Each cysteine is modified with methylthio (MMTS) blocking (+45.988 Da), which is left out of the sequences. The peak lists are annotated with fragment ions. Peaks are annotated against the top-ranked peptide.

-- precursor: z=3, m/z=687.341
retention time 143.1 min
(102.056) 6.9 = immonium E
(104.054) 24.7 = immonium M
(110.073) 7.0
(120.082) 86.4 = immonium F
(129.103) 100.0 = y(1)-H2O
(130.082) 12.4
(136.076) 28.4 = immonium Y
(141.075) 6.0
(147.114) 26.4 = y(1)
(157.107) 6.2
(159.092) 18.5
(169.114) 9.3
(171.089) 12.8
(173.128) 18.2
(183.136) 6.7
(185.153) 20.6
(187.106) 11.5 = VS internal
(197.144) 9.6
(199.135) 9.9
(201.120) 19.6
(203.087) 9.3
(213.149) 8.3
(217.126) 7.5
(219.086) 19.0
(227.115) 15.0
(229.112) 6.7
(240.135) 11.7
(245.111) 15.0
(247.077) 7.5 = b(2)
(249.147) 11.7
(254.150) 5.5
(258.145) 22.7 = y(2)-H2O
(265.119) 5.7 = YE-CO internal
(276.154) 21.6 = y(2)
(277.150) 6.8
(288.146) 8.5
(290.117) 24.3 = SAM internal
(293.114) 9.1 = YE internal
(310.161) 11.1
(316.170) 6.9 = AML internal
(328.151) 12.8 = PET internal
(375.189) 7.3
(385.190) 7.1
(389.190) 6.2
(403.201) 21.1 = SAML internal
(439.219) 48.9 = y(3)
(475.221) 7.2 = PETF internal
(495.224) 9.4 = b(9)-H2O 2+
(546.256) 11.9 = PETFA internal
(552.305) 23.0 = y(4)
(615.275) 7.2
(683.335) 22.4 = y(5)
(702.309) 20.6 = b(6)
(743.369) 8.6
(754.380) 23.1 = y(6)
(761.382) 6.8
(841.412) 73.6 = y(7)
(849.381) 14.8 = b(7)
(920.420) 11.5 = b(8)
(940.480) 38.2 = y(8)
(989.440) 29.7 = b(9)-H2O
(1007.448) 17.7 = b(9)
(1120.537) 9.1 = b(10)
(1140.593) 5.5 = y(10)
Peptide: DMKPETFASLVSAMLYEK
Estimated probability: 0.99
Chemical formula: C92H146N20O29S2
Share of listed intensity explained: 70%
Backbone bonds with an ion: 13 of 17
Protein match: Proteasome subunit beta (KY290_020571, A0ABQ7V014)
Organism: Solanum tuberosum
Measured neutral mass: 2059.001 Da
Order taken from the database: D1-M2, K3-T6

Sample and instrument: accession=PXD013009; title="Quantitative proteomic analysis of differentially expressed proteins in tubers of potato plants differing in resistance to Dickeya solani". Source species: Solanum tuberosum. The sample: material: tuber tissue. Proteolysis: trypsin. Tandem mass spectra were obtained on Q Exactive.